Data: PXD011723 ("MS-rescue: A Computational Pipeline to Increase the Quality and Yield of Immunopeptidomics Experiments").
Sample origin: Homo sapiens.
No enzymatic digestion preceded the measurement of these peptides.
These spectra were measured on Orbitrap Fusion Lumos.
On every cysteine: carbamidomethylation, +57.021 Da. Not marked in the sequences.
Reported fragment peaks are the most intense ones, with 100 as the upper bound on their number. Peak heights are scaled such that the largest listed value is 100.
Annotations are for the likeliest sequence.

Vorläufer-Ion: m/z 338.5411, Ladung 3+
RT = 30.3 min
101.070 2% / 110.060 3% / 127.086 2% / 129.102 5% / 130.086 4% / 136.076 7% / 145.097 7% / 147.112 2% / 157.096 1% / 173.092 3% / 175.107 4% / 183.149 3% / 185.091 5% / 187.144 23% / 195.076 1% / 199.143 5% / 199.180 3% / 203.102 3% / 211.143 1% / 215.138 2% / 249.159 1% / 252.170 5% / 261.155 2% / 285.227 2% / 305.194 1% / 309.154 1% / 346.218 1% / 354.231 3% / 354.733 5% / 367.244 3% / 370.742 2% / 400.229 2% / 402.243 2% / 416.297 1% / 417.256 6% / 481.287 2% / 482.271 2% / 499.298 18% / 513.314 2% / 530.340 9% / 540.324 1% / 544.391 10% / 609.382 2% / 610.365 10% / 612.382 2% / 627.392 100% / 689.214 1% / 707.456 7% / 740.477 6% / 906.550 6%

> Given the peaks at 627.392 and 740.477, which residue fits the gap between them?
The spacing of 113.085 matches leucine or isoleucine (L/I), whose residue mass is 113.084.

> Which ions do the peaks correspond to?
129.102 is y1-H2O | 130.086 is y1-NH3 | 145.097 is a2 | 147.112 is y1 | 173.092 is b2 | 175.107 is internal TT-CO | 183.149 is internal LP-CO | 185.091 is internal TT-H2O | 187.144 is internal TL-CO | 203.102 is internal TT | 211.143 is internal LP | 215.138 is internal TL | 261.155 is y2 | 367.244 is internal PIR | 370.742 is y6++ | 400.229 is y3-NH3 | 417.256 is y3 | 481.287 is internal PIRN | 513.314 is y4-NH3 | 530.340 is y4 | 610.365 is y5-NH3 | 627.392 is y5 | 740.477 is y6

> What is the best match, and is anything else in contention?
ATTLPIRNK, probability 0.99

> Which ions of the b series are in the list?
b2.

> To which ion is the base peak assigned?
The peak at m/z 627.392 comes from y5, that is, the last 5 residues (PIRNK), charge 1+.